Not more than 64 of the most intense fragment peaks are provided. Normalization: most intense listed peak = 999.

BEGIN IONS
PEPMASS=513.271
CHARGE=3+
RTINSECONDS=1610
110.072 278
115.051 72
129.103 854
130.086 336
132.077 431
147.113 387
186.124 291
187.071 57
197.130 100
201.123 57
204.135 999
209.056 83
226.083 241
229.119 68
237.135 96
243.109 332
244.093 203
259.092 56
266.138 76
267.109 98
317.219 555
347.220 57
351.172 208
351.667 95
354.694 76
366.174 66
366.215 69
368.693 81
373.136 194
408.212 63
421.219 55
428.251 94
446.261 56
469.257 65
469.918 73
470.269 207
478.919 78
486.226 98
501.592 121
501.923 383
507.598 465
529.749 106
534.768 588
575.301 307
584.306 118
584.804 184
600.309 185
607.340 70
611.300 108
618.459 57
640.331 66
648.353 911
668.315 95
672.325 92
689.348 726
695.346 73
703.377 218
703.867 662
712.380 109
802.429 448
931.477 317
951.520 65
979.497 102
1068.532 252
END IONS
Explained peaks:
immonium H 110.072
y1-H2O+ 129.103
y1-NH3+ 130.086
y1+ 147.113
y2-H2O+ 186.124
y2+ 204.135
int NE-H2O 226.083
int VH 237.135
int NE 244.093
int EE 259.092
int HE 267.109
y3+ 317.219
int NEE 373.136
y4-H2O+ 428.251
y4+ 446.261
b4+ 470.269
precursor-NH3+++ 507.598
y9++ 534.768
y5+ 575.301
y10++ 584.306
b10++ 611.300
y11++ 648.353
y6-NH3+ 672.325
y6+ 689.348
y12-H2O++ 703.867
y7+ 802.429
y8+ 931.477
y9+ 1068.532
First choice: [+42.0106]-AEKVHELNEEIGK
ID confidence: fairly high, 90%
Modified residues: acetylation on the N-terminus | From protein: Putative RNA-binding protein Luc7-like 1 (LUC7L, Q9NQ29) | Protein positions: 123-135 | Taxon: Homo sapiens | Precursor neutral mass: 1536.791 Da

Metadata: The sample under study is from Homo sapiens. Proteins were subjected to digestion with trypsin. The method of fragmentation was HCD.